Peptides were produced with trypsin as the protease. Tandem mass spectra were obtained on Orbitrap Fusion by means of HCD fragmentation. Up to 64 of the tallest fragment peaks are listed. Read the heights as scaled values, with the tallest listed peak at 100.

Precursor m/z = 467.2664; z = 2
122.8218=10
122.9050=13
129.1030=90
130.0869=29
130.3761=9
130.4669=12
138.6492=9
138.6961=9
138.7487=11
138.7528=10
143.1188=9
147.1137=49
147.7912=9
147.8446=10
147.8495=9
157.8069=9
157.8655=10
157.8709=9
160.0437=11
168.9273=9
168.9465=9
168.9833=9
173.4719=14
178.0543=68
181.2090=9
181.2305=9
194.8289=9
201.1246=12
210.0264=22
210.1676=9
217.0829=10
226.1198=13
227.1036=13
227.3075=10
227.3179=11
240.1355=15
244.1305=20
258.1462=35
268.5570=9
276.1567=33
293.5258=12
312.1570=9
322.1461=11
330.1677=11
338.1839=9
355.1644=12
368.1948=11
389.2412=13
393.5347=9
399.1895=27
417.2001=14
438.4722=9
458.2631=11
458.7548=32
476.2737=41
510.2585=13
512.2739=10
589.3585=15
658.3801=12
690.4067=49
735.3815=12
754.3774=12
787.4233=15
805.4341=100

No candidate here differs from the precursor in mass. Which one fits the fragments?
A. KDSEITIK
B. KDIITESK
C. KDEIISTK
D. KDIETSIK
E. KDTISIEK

E, i.e. KDTISIEK. b and y ions matched in the spectrum: 5 for A, 5 for B, 5 for C, 5 for D and 11 for E.

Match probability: 0.99
Ions assigned:
147.11  y1
276.16  y2
389.24  y3
476.27  y4
589.36  y5
690.41  y6
805.43  y7
244.13  b2
458.26  b4
658.38  b6
787.42  b7
129.10  y1-18
130.09  y1-17
258.15  y2-18
226.12  b2-18
227.10  b2-17
458.75  precursor-17^2+
201.12  int(IS)
217.08  int(DT)
312.16  int(DTI-18)
330.17  int(DTI)
417.20  int(DTIS)